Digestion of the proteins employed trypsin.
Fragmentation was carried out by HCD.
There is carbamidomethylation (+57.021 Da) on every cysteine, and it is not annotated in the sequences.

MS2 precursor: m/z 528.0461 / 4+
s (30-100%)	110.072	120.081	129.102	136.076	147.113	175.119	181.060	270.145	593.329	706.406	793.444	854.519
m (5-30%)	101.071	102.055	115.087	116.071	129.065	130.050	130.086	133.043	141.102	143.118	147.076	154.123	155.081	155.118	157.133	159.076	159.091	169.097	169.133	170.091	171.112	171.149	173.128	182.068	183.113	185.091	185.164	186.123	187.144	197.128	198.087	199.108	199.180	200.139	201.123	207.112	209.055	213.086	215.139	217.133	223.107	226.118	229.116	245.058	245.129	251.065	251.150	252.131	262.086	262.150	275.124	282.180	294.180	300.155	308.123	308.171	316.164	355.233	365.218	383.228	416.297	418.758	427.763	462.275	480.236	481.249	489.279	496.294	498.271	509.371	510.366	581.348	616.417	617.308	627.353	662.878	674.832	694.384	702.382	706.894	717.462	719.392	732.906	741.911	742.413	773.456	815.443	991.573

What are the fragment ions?
- y_1 +R, 175.12
- y_3 +LK, 416.30
- y_5 +SL, 616.42
- y_6 +T, 717.46
- y_7 +H, 854.52
- y_7²⁺, 427.76
- y_8 +H, 991.57
- y_8²⁺, 496.29
- y_10²⁺ +GL, 581.35
- y_11²⁺ +Y, 662.88
- y_13²⁺ +AS, 741.91
- y_14²⁺ +F, 815.44
- b_2 +TP, 199.11
- b_3 +A, 270.15
- b_4 +I, 383.23
- b_6 +PF, 627.35
- y_3-NH3²⁺, 200.14
- y_7-H2O²⁺, 418.76
- y_13-H2O²⁺, 732.91
- b_3-H2O, 252.13
- b_4-H2O, 365.22
- b_5-H2O, 462.28
- a_2, 171.11
- a_4, 355.23
- internal PAI, 282.18
- internal SYG, 308.12
- internal GLH, 308.17
- internal PFA, 316.16
- imm H, 110.07
- imm F, 120.08
- imm Y, 136.08
- y_13²⁺ M+1, 742.41

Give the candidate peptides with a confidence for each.
1. TPAIPFASYGLHHTSLLKR [99%]

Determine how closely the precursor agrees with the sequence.
Compared with the calculated m/z (528.0455), the error amounts to +1.0 ppm.